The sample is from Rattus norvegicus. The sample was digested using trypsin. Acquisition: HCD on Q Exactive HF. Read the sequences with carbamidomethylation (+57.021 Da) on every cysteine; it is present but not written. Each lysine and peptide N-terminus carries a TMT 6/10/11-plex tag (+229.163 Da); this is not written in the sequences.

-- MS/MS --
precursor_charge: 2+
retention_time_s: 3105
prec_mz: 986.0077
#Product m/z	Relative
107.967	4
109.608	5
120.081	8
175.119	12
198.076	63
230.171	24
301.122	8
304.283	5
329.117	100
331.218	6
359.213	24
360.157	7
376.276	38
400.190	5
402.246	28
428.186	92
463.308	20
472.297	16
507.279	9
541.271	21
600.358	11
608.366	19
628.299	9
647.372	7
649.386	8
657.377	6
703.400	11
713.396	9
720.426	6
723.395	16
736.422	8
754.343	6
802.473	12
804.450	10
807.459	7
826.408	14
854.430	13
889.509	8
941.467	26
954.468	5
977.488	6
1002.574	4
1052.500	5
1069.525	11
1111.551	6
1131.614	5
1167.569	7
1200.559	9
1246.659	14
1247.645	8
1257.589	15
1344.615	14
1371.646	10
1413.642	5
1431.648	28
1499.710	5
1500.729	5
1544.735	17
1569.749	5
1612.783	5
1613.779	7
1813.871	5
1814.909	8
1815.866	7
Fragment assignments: 175.119: y1 | 402.246: y3 | 713.396: y6 | 1167.569: y9 | 1371.646: y11 | 1499.710: y12 | 1612.783: y13 | 359.213: b1 | 472.297: b2 | 600.358: b3 | 657.377: b4 | 804.450: b5 | 1111.551: b7 | 1569.749: b11 | 331.218: a1 | 977.488: precursor-NH3 2+ | 120.081: immonium F | 230.171: tag ion | 1613.779: y13 M+1
Call: EIQGFFCFPVDNLR
Conf.: 0.99
PTMs: only the fixed ones
Intensity explained: 22%
Cleavages seen: 9 of 13
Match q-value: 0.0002
Protein: Phosphoribosyl pyrophosphate synthase-associated protein 1 (Prpsap1, Q63468)
Organism: Rattus norvegicus
Neutral mass: 1970.001 Da